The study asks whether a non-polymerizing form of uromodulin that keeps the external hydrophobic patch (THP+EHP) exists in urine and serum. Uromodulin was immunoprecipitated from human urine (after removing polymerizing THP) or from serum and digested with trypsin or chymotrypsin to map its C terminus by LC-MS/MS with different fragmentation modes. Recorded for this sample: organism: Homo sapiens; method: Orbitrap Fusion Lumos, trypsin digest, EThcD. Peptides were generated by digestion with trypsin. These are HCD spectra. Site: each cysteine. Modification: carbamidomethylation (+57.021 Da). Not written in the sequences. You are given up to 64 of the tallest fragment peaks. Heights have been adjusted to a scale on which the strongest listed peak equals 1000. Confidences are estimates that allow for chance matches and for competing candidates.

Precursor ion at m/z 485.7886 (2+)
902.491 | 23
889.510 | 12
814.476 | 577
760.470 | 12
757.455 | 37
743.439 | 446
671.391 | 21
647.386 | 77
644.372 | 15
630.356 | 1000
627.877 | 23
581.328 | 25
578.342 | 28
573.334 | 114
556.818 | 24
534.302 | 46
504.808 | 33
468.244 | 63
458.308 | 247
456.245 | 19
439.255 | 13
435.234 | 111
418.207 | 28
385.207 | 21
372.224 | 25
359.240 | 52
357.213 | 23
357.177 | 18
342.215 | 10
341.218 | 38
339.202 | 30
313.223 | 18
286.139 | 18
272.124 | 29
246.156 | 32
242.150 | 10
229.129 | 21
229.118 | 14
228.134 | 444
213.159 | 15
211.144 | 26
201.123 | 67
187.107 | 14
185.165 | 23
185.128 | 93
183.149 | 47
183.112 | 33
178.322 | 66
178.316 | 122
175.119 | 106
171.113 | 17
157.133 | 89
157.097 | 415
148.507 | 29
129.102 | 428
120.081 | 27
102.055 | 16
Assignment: GAVIDGVLAR
Probability: 50%
Other candidates: GVAIDGVLAR, probability 45%; NLIAAELAR, probability 5%
Measured neutral mass: 969.563 Da
Assignments under the best match: 129.102 GV-28 internal, 157.097 GV internal, 157.133 LA-28 internal, 171.113 AV internal, 175.119 y1, 185.128 LA internal, 185.165 VI-28 internal, 201.123 ID-28 internal, 213.159 VI internal, 228.134 b3, 229.118 ID internal, 229.129 y2-17, 246.156 y2, 272.124 DGV internal, 286.139 IDG internal, 313.223 a4, 341.218 b4, 342.215 y3-17, 359.240 y3, 372.224 y7(2+), 385.207 VIDG internal, 456.245 b5, 458.308 y4, 630.356 y6, 743.439 y7